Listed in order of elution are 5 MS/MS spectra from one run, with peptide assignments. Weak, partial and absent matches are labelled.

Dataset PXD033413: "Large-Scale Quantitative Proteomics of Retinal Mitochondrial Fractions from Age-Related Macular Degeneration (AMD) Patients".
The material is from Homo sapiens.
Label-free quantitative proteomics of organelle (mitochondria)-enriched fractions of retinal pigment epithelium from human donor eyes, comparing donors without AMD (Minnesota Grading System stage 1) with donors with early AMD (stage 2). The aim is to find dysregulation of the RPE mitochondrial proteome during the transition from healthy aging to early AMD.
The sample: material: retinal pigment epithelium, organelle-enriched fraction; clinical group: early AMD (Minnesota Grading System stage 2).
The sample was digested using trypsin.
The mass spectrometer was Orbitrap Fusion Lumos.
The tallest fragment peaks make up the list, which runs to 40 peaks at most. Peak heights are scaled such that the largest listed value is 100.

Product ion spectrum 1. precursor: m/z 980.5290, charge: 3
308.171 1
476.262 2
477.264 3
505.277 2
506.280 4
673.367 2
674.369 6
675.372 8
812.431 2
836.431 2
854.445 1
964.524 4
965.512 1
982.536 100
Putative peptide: MRLAVLFSGALLGLLAAQGTGNDC(cam)PHKK isolated at M+1
Conf.: 60%
Measured neutral mass: 2938.565 Da (M+1 peak)
Marked peaks:
982.536	y19++

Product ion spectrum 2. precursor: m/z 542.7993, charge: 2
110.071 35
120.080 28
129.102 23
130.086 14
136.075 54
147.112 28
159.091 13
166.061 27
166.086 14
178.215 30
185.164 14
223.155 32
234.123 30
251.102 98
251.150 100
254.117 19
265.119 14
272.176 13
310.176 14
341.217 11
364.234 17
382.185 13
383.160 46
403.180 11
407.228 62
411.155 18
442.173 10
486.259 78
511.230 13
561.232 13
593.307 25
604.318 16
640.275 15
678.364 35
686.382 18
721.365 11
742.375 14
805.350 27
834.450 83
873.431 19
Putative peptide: LHLQWPYK
Conf.: 99%
Modifications: none; Mass error: -2.3 ppm; Measured neutral mass: 1083.584 Da
Marked peaks:
110.071	imm(H)
129.102	y1-H2O
130.086	y1-NH3
136.075	imm(Y)
147.112	y1
159.091	imm(W)
223.155	a2
251.150	b2
310.176	y2
364.234	b3
407.228	y3
486.259	y7++
593.307	y4
678.364	b5
721.365	y5
834.450	y6

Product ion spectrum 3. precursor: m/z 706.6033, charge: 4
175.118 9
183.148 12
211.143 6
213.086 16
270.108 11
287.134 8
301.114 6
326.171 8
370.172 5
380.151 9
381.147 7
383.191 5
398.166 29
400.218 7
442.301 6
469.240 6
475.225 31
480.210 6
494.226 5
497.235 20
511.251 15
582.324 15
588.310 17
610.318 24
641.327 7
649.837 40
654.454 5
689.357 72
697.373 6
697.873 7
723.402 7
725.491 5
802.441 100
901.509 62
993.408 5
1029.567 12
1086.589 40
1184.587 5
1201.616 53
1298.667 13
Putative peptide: ATAASSSSLEKSYELPDGQVITIGNER
Conf.: 90%
Modifications: none; Mass error: -3.3 ppm; Measured neutral mass: 2822.384 Da
Marked peaks:
175.118	y1
183.148	internal-LP-CO
211.143	internal-LP
213.086	internal-PD
270.108	internal-PDG
287.134	y2-NH3
301.114	internal-DGQ
326.171	internal-LPD
383.191	internal-LPDG
398.166	internal-PDGQ
475.225	y4
497.235	internal-PDGQV
588.310	y5
610.318	internal-PDGQVI
641.327	y12-NH3++
649.837	y12++
689.357	y6
697.373	y13-H2O++
697.873	y13-NH3++
802.441	y7
901.509	y8
1029.567	y9
1086.589	y10
1184.587	y11-NH3
1201.616	y11
1298.667	y12

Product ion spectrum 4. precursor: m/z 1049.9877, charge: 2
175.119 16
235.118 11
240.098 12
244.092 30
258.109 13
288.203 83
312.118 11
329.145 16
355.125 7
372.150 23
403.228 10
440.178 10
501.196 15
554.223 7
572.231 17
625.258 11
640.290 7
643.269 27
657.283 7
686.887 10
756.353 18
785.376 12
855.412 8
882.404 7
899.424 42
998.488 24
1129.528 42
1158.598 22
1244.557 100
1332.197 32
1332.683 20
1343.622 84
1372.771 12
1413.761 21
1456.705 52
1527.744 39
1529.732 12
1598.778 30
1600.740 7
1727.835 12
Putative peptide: DQQEAALVDMVND(-h2o)GVEDLR
Conf.: 75%
Other contenders: DQQEAALVDMVNDGVE(-h2o)DLR (10%)
Same sequence; the site is what is uncertain.
Measured neutral mass: 2097.961 Da
Marked peaks for the first candidate:
175.119	y1
240.098	internal-QE-H2O
244.092	b2
258.109	internal-QE
288.203	y2
329.145	internal-QEA
355.125	b3-NH3
372.150	b3
403.228	y3
501.196	b4
554.223	b5-H2O
572.231	b5
625.258	b6-H2O
643.269	b6
756.353	b7
785.376	y7
855.412	b8
882.404	y8-NH3
899.424	y8
998.488	y9
1129.528	y10
1244.557	y11
1343.622	y12
1456.705	y13
1527.744	y14
1598.778	y15
1727.835	y16

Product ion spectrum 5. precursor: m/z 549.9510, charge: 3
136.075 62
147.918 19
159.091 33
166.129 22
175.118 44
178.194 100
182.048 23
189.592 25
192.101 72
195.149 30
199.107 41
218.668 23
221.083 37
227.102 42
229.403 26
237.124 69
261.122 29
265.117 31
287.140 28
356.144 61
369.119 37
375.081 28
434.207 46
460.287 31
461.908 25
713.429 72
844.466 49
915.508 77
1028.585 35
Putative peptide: YTPEEIAMAT(-h2o)VTALR
Conf.: 85%
Modifications: dehydration on T10; Mass error: -1.6 ppm; Measured neutral mass: 1646.831 Da
Marked peaks:
136.075	imm(Y)
175.118	y1
237.124	a2
265.117	b2
356.144	internal-PEE
460.287	y4
713.429	y7
844.466	y8
915.508	y9
1028.585	y10